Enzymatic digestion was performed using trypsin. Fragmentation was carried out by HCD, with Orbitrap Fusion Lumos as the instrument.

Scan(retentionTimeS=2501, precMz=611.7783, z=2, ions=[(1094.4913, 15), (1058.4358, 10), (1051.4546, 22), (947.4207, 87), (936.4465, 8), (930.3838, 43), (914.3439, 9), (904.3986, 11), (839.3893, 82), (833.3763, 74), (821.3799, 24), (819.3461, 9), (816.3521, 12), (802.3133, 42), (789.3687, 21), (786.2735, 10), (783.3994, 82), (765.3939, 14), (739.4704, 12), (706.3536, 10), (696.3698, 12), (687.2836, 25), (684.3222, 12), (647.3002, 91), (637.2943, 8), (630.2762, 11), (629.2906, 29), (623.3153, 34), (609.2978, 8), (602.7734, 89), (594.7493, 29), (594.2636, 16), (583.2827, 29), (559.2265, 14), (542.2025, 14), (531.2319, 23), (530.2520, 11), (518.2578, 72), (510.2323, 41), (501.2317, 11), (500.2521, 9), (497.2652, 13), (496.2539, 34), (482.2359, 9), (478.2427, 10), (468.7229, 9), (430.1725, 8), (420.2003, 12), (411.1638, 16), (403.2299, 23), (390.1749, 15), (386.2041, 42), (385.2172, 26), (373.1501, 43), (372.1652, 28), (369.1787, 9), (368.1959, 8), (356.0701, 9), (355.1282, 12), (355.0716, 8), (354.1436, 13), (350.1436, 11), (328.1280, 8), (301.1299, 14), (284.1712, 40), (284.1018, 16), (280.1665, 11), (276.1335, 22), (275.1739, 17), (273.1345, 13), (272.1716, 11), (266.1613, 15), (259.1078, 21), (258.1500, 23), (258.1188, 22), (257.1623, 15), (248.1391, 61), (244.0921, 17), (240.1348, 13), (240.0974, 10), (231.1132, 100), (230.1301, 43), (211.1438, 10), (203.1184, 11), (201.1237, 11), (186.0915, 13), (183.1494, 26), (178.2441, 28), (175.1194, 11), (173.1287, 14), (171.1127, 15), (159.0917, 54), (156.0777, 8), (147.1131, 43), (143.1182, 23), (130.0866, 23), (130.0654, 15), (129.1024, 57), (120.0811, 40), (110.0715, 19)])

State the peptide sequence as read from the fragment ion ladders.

The precursor ion (m/z 611.7783, charge 2+) has a neutral mass of 1221.542 Da.

The y series goes from the C-terminus, and its starting value is water plus a proton (19.018):
y1 147.1131: +128.0953 = K
y2 275.1739: +128.0608 = Q
y3 403.2299: +128.0560 = Q
y4 518.2578: +115.0279 = D
y5 647.3002: +129.0424 = E
y6 833.3763: +186.0761 = W
y7 947.4207: +114.0444 = N
y8 1094.4913: +147.0706 = F
Last y ion to whole peptide (MH+): 128.06 = Q

Here is the b series, read from the N-terminus and starting from a proton (1.007):
b2 276.1335: +275.1262 = a gap consistent with F + Q, or K + M(+15.99)
b3 390.1749: +114.0414 = N

For the matched peptide, QFNWEDQQK, the calculated mass is 1221.541 Da.

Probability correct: 99%
Labelled peaks: 147.11 y1; 275.17 y2; 403.23 y3; 518.26 y4; 647.30 y5; 833.38 y6; 947.42 y7; 1094.49 y8; 276.13 b2; 390.17 b3; 129.10 y1-H2O; 130.09 y1-NH3; 257.16 y2-H2O; 385.22 y3-H2O; 386.20 y3-NH3; 500.25 y4-H2O; 501.23 y4-NH3; 629.29 y5-H2O; 630.28 y5-NH3; 816.35 y6-NH3; 259.11 b2-NH3; 372.17 b3-H2O; 373.15 b3-NH3; 559.23 b4-NH3; 687.28 b5-H2O; 802.31 b6-H2O; 930.38 b7-H2O; 1058.44 b8-H2O; 248.14 a2; 602.77 parent-H2O++; 244.09 DQ internal; 273.13 NW-CO internal; 301.13 NW internal; 430.17 NWE internal; 120.08 immonium F; 159.09 immonium W
Probable second peptide in the scan: SEHGVITDPISLSPDHK (3+, m/z 611.31): 284.17 y2; 354.14 b3; 411.16 b4; 496.25 y4; 510.23 b5; 583.28 y5; 623.32 b6; 696.37 y6; 783.40 y7; 839.39 b8; 936.45 b9